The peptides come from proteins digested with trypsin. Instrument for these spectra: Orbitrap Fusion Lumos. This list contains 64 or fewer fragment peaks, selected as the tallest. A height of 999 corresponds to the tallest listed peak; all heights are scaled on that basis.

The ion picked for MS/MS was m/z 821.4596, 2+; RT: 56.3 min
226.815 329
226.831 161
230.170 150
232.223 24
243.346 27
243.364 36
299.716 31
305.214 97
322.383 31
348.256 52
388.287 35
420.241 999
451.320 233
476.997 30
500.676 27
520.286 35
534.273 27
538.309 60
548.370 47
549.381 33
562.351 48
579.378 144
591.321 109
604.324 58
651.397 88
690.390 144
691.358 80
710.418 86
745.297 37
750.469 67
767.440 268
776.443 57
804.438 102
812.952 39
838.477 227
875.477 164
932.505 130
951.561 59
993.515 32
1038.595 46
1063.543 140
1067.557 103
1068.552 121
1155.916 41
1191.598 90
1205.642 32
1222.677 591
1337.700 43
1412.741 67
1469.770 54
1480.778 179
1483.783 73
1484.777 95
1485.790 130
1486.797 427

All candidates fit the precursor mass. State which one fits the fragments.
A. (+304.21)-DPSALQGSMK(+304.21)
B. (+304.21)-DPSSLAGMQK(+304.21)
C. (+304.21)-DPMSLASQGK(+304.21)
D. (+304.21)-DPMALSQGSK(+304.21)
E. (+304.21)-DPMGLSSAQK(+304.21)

(+304.21)-DPSSLAGMQK(+304.21), labeled B. The counts of b and y ions that match are 6 for A, 16 for B, 4 for C, 4 for D and 6 for E.

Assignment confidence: very strong
Interpreted peaks: tag ion at 305.21; b1 at 420.24; y1 at 451.32; y2-NH3 at 562.35; y2 at 579.38; b3 at 604.32; b4 at 691.36; y3 at 710.42; y4 at 767.44; a5 at 776.44; b5 at 804.44; precursor-NH3^2 at 812.95; y5 at 838.48; b6 at 875.48; b7 at 932.51; y6 at 951.56; y7 at 1038.60; b8 at 1063.54; b9 at 1191.60; y9-NH3 at 1205.64; y9 at 1222.68